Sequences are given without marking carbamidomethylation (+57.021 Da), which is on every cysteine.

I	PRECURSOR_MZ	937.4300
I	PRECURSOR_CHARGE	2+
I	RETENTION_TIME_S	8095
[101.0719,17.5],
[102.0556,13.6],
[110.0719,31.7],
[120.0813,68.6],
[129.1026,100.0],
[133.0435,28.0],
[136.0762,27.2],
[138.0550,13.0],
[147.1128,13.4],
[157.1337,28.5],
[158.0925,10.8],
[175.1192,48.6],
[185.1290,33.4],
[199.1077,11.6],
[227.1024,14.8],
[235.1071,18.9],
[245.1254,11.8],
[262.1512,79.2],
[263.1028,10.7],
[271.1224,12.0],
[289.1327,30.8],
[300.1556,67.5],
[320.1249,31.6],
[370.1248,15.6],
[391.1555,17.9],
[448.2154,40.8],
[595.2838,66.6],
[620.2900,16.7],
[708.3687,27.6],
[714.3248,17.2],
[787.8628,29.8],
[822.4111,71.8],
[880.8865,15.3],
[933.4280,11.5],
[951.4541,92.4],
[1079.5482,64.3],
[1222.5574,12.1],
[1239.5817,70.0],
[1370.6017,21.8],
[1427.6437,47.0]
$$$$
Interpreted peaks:
* 175.1192 = y1
* 262.1512 = y2
* 448.2154 = y4
* 595.2838 = y5
* 708.3687 = y6
* 822.4111 = y7
* 951.4541 = y8
* 1079.5482 = y9
* 1239.5817 = y10
* 620.2900 = y10(2+)
* 1427.6437 = y12
* 714.3248 = y12(2+)
* 787.8628 = y13(2+)
* 880.8865 = y15(2+)
* 185.1290 = b2
* 300.1556 = b3
* 158.0925 = y1-NH3
* 245.1254 = y2-NH3
* 1222.5574 = y10-NH3
* 157.1337 = a2
* 235.1071 = internal DF-CO
* 263.1028 = internal DF
* 289.1327 = internal CK
* 320.1249 = internal DFG
* 102.0556 = E immonium
* 120.0813 = F immonium
* 133.0435 = C(cam) immonium
Likeliest peptide: IADFGMCKENIFGESR
Confidence: 0.99
Close rivals: none close
Modifications: only the fixed ones | Elemental formula: C80H124N22O26S2 | Calculated monoisotopic mass: 1872.8499 Da | Error: -2.4 ppm | Explained intensity: 77% | From protein: Protein kinase C delta type (PRKCD, Q05655) | Measured neutral mass: 1872.845 Da

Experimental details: The specimen is from Homo sapiens. The sample: material: peripheral blood mononuclear cells; treatment: untreated control; extract: cytoplasmic proteins; method: LC-MS/MS, Q Exactive. Enzyme: trypsin. For these spectra the fragmentation method was HCD.